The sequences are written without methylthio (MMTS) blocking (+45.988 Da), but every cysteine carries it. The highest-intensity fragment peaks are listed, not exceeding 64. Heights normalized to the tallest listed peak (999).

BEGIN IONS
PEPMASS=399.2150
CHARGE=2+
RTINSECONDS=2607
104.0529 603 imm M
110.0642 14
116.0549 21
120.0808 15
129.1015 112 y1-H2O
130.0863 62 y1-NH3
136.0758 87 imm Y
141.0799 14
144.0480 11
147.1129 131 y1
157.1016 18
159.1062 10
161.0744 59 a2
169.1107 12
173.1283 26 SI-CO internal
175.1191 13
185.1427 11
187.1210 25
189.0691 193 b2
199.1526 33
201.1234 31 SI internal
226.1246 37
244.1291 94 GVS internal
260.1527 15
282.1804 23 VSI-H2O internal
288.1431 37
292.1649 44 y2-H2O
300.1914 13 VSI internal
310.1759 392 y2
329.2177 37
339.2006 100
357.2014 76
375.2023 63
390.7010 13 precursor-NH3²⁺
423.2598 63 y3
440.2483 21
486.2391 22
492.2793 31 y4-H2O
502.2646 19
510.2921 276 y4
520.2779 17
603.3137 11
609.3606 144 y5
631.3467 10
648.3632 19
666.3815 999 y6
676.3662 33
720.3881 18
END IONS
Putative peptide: MGVSIYK
Est. probability: 99%
Also possible: nothing close
Mods: none
Formula: C36H60N8O10S
Precursor mass error: +0.2 ppm
Bond coverage: 6 of 6
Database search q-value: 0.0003
From protein: AP180 N-terminal homology (ANTH) domain-containing protein (POCTA_138.1.T0260066, A0A8S1TK32)
Residues: 353-359
Measured neutral mass: 796.415 Da
Stretches of unproven order: none

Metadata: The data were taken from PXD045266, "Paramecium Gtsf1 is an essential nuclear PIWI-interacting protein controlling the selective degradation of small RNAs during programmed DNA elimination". The sample analysed here came from Paramecium triaurelia. Sample conditions: strain: 51; material: whole cells; time: about 1.5 h before onset of autogamy; extract: anti-FLAG immunoprecipitation. Digestion was done with trypsin. The data come from LTQ Orbitrap Elite.